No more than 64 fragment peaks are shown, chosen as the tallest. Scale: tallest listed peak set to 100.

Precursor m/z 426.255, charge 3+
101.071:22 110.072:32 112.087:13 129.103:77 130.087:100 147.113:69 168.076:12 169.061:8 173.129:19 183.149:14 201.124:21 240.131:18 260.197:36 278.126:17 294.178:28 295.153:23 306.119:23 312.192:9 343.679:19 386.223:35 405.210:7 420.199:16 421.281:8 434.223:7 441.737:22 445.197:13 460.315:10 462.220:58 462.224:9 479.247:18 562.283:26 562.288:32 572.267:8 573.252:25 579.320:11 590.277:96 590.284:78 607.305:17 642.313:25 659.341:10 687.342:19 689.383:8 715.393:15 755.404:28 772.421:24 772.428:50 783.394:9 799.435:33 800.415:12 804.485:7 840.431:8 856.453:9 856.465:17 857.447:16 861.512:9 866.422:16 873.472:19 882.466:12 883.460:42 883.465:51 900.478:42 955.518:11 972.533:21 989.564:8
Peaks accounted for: 147.113 is y1 | 260.197 is y2 | 460.315 is y4 | 479.247 is b4 | 240.131 is b4^2 | 607.305 is b5 | 129.103 is y1-H2O | 130.087 is y1-NH3 | 168.076 is b2-H2O | 169.061 is b2-NH3 | 306.119 is b3-NH3 | 462.220 is b4-NH3 | 590.277 is b5-NH3 | 687.342 is b6-NH3 | 343.679 is b6-H2O^2 | 799.435 is b7-H2O | 800.415 is b7-NH3 | 900.478 is b8-H2O | 101.071 is a1 | 295.153 is a3 | 173.129 is internal TV-CO | 201.124 is internal TV | 312.192 is internal PLT | 110.072 is H immonium | 112.087 is R-NH3 immonium
Match: QGHRQPLTVLK
Probability: 99%
Molecular formula: C56H97N19O15
Matched intensity: 51%
Cleavages seen: 5 of 10
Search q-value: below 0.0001
Source protein: Large ribosomal subunit protein bL21 (rplU, Q8NN50)
Organism: Corynebacterium glutamicum

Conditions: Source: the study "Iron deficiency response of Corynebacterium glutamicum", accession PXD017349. Sample source (organism): Corynebacterium glutamicum ATCC 13032. Digestion protease: trypsin. Spectrometer: TripleTOF 6600.